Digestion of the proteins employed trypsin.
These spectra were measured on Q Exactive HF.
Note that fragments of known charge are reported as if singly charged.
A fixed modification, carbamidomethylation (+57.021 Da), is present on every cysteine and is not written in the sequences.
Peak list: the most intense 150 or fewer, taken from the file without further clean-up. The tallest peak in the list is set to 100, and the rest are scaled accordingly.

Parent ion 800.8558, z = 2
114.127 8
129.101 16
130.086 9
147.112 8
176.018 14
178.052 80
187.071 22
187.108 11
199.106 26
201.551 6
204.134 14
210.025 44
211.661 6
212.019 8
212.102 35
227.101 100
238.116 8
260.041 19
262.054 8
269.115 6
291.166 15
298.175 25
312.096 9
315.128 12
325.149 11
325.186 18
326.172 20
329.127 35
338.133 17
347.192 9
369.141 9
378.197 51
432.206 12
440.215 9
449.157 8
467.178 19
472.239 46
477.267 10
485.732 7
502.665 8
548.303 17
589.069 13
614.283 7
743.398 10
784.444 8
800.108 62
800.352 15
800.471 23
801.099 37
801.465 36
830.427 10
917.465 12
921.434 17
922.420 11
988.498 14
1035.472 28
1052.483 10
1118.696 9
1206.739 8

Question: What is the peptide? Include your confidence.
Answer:
- [Gln->pyro-Glu]-QEPEVNGGSGDAVSSGK (secure)

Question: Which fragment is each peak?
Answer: 129.101 (y1-H2O), 130.086 (y1-NH3), 147.112 (y1), 187.108 (y2-NH3), 204.134 (y2), 291.166 (y3), 326.172 (int. PEV), 338.133 (b3), 378.197 (y4), 440.215 (int. PEVN), 467.178 (b4), 477.267 (y5), 548.303 (y6), 921.434 (y11), 1035.472 (y12)

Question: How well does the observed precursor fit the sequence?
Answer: Computed m/z 800.8579, giving -2.6 ppm error.

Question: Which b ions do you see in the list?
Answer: b3 and b4.